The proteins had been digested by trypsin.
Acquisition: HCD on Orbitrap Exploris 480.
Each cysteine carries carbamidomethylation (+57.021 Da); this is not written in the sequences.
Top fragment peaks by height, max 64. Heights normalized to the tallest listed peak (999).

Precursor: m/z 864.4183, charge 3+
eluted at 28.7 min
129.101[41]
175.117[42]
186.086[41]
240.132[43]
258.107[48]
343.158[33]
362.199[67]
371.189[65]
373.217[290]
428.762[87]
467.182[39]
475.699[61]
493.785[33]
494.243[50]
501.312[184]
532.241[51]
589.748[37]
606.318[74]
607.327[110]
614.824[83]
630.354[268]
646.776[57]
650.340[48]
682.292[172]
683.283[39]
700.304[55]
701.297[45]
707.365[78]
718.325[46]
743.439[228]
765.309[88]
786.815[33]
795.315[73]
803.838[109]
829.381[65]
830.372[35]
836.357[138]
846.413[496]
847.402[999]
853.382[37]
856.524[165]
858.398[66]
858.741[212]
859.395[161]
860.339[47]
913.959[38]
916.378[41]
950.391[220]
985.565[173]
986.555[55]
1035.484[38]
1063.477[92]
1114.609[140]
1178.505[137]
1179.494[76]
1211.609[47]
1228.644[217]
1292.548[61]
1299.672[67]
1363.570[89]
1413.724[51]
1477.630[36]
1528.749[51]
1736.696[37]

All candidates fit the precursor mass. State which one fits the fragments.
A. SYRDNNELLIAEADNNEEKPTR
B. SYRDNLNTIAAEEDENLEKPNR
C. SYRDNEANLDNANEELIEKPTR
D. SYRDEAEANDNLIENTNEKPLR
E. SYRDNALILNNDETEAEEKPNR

C, i.e. SYRDNEANLDNANEELIEKPTR. b and y ions matched in the spectrum: 5 for A, 1 for B, 31 for C, 2 for D and 1 for E.

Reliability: almost certain
Peak identities: 175.12 is y1+; 186.09 is AN internal; 343.16 is NLD internal; 373.22 is y3+; 428.76 is y7++; 467.18 is b8-NH3++; 475.70 is b8++; 501.31 is y4+; 532.24 is b9++; 589.75 is b10++; 606.32 is y10-NH3++; 614.82 is y10++; 630.35 is y5+; 646.78 is b11++; 650.34 is y11++; 682.29 is b12++; 707.37 is y12++; 743.44 is y6+; 765.31 is b6+; 795.32 is b14-NH3++; 803.84 is b14++; 836.36 is b7+; 856.52 is y7+; 858.40 is precursor-H2O+++; 858.74 is precursor-NH3+++; 913.96 is y16++; 916.38 is b16-NH3++; 950.39 is b8+; 985.57 is y8+; 1035.48 is a9+; 1063.48 is b9+; 1114.61 is y9+; 1178.51 is b10+; 1211.61 is y10-NH3+; 1228.64 is y10+; 1292.55 is b11+; 1299.67 is y11+; 1363.57 is b12+; 1413.72 is y12+; 1477.63 is b13+; 1528.75 is y13+